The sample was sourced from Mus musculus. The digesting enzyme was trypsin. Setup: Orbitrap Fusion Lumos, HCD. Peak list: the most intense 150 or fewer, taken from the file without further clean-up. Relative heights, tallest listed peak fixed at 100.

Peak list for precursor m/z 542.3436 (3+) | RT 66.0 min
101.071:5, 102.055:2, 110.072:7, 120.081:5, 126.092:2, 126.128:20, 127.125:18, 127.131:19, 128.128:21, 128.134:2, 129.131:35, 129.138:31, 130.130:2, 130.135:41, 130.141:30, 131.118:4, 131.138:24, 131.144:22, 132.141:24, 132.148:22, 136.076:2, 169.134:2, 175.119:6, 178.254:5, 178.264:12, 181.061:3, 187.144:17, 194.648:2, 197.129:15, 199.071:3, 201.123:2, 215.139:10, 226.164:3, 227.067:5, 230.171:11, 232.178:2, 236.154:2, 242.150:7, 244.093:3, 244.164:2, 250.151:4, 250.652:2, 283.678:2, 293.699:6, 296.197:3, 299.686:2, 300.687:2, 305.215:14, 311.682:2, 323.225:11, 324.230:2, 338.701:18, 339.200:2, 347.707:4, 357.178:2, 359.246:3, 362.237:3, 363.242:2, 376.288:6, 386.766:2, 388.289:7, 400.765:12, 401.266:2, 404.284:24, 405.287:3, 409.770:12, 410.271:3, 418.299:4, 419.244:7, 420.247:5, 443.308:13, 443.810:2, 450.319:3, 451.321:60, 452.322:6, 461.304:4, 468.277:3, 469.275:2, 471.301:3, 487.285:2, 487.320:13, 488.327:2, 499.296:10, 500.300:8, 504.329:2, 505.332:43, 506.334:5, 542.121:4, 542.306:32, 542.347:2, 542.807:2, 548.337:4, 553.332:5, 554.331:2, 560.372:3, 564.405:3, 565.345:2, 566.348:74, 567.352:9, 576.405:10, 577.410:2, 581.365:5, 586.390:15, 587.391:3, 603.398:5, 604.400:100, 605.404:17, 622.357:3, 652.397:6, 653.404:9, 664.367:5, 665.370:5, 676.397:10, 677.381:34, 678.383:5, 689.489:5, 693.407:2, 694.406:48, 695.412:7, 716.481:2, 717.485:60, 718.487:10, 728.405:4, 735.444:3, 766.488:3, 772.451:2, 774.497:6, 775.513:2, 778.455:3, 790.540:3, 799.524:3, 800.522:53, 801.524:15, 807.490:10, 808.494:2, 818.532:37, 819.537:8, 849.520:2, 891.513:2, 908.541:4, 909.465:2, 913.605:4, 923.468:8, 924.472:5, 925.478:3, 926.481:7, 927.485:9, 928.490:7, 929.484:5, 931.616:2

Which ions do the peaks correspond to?
451.321 -> y1+; 226.164 -> y1++; 566.348 -> y2+; 283.678 -> y2++; 694.406 -> y3+; 347.707 -> y3++; 807.490 -> y4+; 908.541 -> y5+; 404.284 -> b1+; 505.332 -> b2+; 604.400 -> b3+; 717.485 -> b4+; 818.532 -> b5+; 931.616 -> b6+; 548.337 -> y2-H2O+; 676.397 -> y3-H2O+; 677.381 -> y3-NH3+; 338.701 -> y3-H2O++; 891.513 -> y5-NH3+; 487.320 -> b2-H2O+; 586.390 -> b3-H2O+; 800.522 -> b5-H2O+; 913.605 -> b6-H2O+; 376.288 -> a1+; 576.405 -> a3+; 689.489 -> a4+; 790.540 -> a5+; 542.347 -> precursor+++; 187.144 -> int. LT-CO; 197.129 -> int. LT-H2O; 201.123 -> int. TV; 215.139 -> int. LT; 242.150 -> int. LQ; 244.093 -> int. QD; 357.178 -> int. LQD; 101.071 -> Q immonium; 305.215 -> tag ion; 126.128 -> tag reporter; 127.125 -> tag reporter; 127.131 -> tag reporter; 128.128 -> tag reporter; 128.134 -> tag reporter; 129.131 -> tag reporter; 129.138 -> tag reporter; 130.130 -> tag reporter; 130.135 -> tag reporter; 130.141 -> tag reporter; 131.138 -> tag reporter; 131.144 -> tag reporter; 132.141 -> tag reporter; 132.148 -> tag reporter; 339.200 -> y3-H2O++ M+1; 405.287 -> b1+ M+1; 452.322 -> y1+ M+1; 488.327 -> b2-H2O+ M+1; 506.334 -> b2+ M+1; 567.352 -> y2+ M+1; 577.410 -> a3+ M+1; 587.391 -> b3-H2O+ M+1; 605.404 -> b3+ M+1; 678.383 -> y3-NH3+ M+1; 695.412 -> y3+ M+1; 718.487 -> b4+ M+1; 801.524 -> b5-H2O+ M+1; 808.494 -> y4+ M+1; 819.537 -> b5+ M+1

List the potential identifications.
(+304.21)-VTVLTLQDK(+304.21)
Certainty: 99%
Runners-up: none

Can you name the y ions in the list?
y1, y2, y3, y4 and y5.

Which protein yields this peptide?
SUMO-activating enzyme subunit 2 (Uba2, Q9Z1F9), residues 457 to 465.

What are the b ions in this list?
b1, b2, b3, b4, b5 and b6.

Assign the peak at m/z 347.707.
m/z: 347.707 | Ion: y3++ | Description: the last 3 residues (QDK), charge 2+